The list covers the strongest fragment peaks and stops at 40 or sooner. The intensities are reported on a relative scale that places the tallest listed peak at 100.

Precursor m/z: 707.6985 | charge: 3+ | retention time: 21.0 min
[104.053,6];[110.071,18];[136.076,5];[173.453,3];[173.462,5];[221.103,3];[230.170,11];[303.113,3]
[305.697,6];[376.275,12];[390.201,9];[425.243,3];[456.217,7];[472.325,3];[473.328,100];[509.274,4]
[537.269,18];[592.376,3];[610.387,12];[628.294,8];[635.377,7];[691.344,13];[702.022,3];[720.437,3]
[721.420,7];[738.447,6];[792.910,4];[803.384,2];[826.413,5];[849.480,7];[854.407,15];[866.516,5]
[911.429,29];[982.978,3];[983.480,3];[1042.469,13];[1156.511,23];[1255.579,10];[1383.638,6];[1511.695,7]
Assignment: (+229.16)-C(+57.02)FPGYGMNVQQHPK(+229.16)
Confidence: 99%
PTMs: a TMT 6/10/11-plex tag on the N-terminus, carbamidomethylation on C1 and a TMT 6/10/11-plex tag on K14; Chemical formula: C89[13C]8H147N23[15N]2O24S2; Calculated monoisotopic mass: 2120.0701 Da; Precursor mass error: +1.7 ppm; Bond coverage: 12 of 13; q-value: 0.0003; From protein: Zona pellucida-binding protein 1 (ZPBP, Q9BS86); Residues: 302-315; Taxon: Homo sapiens; Observed mass: 2120.074 Da; Residues whose order the peaks leave open: P3-G4
Annotation: {"imm(M)": 104.053, "imm(H)": 110.071, "imm(Y)": 136.076, "cleaved tag": 230.170, "int. GMN": 303.113, "y3^2": 305.697, "y1": 376.275, "b1": 390.201, "y5-17^2": 425.243, "y2": 473.328, "a2": 509.274, "b2": 537.269, "y3-18": 592.376, "y3": 610.387, "b4": 691.344, "p-17^3": 702.022, "y4-18": 720.437, "y4-17": 721.420, "y4": 738.447, "y12^2": 792.910, "a5": 826.413, "y5-17": 849.480, "b5": 854.407, "b6": 911.429, "b7": 1042.469, "b8": 1156.511, "b9": 1255.579, "b10": 1383.638, "b11": 1511.695}

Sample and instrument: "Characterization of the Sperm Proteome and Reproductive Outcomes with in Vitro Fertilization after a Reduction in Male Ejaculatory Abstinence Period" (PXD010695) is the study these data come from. Organism of origin: Homo sapiens. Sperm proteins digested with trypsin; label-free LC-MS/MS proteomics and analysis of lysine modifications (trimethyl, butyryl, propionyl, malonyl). Experimental condition: material: sperm from semen; clinical group: normal. Protease: trypsin. Fragmentation: HCD; instrument: Orbitrap Fusion.